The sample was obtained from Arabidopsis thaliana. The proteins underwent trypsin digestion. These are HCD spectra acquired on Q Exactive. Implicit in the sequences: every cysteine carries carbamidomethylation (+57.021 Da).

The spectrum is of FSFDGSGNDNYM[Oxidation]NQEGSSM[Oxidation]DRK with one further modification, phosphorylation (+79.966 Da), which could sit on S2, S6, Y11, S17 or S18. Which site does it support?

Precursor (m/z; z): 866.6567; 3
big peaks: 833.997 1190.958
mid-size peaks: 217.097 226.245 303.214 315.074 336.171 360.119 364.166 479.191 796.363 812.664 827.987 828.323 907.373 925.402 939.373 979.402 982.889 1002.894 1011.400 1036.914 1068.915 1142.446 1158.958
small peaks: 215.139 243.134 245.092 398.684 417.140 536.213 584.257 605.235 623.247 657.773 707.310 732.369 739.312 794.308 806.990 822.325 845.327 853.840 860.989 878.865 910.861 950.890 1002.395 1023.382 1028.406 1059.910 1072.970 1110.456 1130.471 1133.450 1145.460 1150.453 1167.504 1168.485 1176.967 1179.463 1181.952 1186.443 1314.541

Answer: S2 (FS[Phospho]FDGSGNDNYM[Oxidation]NQEGSSM[Oxidation]DRK). Take y17²⁺ at 982.889, y18²⁺ at 1011.400 and y19²⁺ at 1068.915: this evidence fits S2 and not S6. The observation of y16²⁺ at 939.373, y18²⁺ at 1011.400 and y19²⁺ at 1068.915 is consistent with S2 and inconsistent with Y11. A fit to y16²⁺ at 939.373, y18²⁺ at 1011.400 and y19²⁺ at 1068.915 is obtained with S2 and not with S17.

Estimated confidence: 0.99
Matched peaks:
217.097,b2-H3PO4
303.214,y2
315.074,b2
364.166,b3-H3PO4
398.684,y7²⁺
479.191,b4-H3PO4
536.213,b5-H3PO4
584.257,y10²⁺
623.247,b6-H3PO4
657.773,y11²⁺
707.310,y12-CH4SO²⁺
739.312,y12²⁺
794.308,b8-H3PO4
796.363,y7
833.997,precursor-H3PO4³⁺
845.327,y14-NH3²⁺
853.840,y14²⁺
860.989,precursor-NH3³⁺
878.865,y15-CH4SO²⁺
907.373,y16-CH4SO²⁺
910.861,y15²⁺
925.402,y8
939.373,y16²⁺
950.890,y17-CH4SO²⁺
979.402,y18-CH4SO²⁺
982.889,y17²⁺
1002.395,y18-H2O²⁺
1002.894,y18-NH3²⁺
1011.400,y18²⁺
1023.382,b10-H3PO4
1036.914,y19-CH4SO²⁺
1059.910,y19-H2O²⁺
1068.915,y19²⁺
1133.450,y20-H2O²⁺
1142.446,y20²⁺
1167.504,y10
1176.967,y21-H3PO4²⁺
1186.443,b11-H3PO4
1314.541,y11